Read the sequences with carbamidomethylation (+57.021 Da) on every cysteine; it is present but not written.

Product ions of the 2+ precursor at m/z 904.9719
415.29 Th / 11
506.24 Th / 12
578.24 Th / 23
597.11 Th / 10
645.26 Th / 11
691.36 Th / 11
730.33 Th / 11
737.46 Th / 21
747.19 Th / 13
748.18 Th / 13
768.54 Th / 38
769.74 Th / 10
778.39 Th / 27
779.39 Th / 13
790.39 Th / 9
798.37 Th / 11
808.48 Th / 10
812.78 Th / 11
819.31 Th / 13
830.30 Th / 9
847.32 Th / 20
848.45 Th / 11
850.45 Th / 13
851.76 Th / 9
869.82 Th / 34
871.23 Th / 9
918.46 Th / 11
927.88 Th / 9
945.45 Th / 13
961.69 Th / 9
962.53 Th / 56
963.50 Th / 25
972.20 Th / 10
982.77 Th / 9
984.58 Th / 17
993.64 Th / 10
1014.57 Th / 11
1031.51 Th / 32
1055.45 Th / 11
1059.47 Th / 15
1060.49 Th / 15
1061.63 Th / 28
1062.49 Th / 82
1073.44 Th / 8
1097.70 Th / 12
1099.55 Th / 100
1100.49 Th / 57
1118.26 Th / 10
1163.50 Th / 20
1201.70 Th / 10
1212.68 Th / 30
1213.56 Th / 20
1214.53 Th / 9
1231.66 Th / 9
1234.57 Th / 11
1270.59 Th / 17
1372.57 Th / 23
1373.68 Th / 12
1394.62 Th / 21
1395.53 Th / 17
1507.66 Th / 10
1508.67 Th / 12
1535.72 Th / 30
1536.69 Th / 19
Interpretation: CIYCIHALSLYLFK[+8.0142], probability 99%
Modified residues: a heavy SILAC label on K14; Elemental formula: C79[13C]6H129N17[15N]2O20S2; Explained intensity: 54%; Cleavages seen: 11 of 13; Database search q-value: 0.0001; Protein: Ras GTPase-activating-like protein IQGAP1 (IQGAP1, P46940); Species: Homo sapiens; Order not shown by the fragments: C1-I2, F13-K14
Labelled peaks:
y(3)+	415.29
y(4)+	578.24
y(5)+	691.36
y(6)+	778.39
y(8)+	962.53
y(9)+	1099.55
y(10)+	1212.68
y(11)+	1372.57
y(12)+	1535.72
y(12)++	768.54
b(4)+	597.11
b(6)+	847.32
b(7)+	918.46
b(8)+	1031.51
b(10)+	1231.66
b(11)+	1394.62
b(12)+	1507.66
y(8)-NH3+	945.45
a(6)+	819.31
y(6)+ M+1	779.39
b(6)+ M+1	848.45
y(8)+ M+1	963.50
y(9)+ M+1	1100.49
y(11)+ M+1	1373.68
b(11)+ M+1	1395.53
b(12)+ M+1	1508.67
y(12)+ M+1	1536.69

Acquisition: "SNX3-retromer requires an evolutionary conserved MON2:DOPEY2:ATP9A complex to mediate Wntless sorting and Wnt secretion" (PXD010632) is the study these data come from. Sample from Homo sapiens. Experimental condition: strain: RPE-1; material: cell lysate; extract: GFP nanotrap immunoprecipitation; silac channels: GFP (light), GFP-SNX3 (medium), GFP-SNX12 (heavy). Proteolysis was carried out with trypsin. Data were collected with CID fragmentation on LTQ Orbitrap Velos. Fragment masses are of low resolution, good to about 0.5 m/z.